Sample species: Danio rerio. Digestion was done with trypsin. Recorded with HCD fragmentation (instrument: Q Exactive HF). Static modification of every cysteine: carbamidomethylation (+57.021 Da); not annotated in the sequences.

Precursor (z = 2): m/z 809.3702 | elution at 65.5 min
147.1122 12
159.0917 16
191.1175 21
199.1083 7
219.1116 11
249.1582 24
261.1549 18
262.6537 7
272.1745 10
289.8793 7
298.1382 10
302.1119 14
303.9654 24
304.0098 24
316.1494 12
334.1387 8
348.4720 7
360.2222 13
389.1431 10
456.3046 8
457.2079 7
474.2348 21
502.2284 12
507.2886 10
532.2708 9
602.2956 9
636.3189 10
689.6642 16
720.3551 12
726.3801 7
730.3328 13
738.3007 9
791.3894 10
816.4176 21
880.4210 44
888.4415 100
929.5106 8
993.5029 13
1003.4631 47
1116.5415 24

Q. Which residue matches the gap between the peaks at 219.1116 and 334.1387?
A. The step is 115.0271; aspartate (D) has residue mass 115.0269 and matches it.

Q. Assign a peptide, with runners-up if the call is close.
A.
#1 AFDSGM[+15.9949]LPM[+15.9949]EFVNK: 0.99

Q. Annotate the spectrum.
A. y1+ at 147.11 | a2+ at 191.12 | b2+ at 219.11 | y2+ at 261.15 | b3+ at 334.14 | y3+ at 360.22 | y4+ at 507.29 | y7-CH4SO+ at 816.42 | y7+ at 880.42 | y8-CH4SO+ at 929.51 | y8+ at 993.50

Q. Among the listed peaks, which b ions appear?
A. b2 and b3.

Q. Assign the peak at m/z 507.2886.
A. m/z 507.2886 is due to y4+, that is, the last 4 residues (FVNK), charge 1+.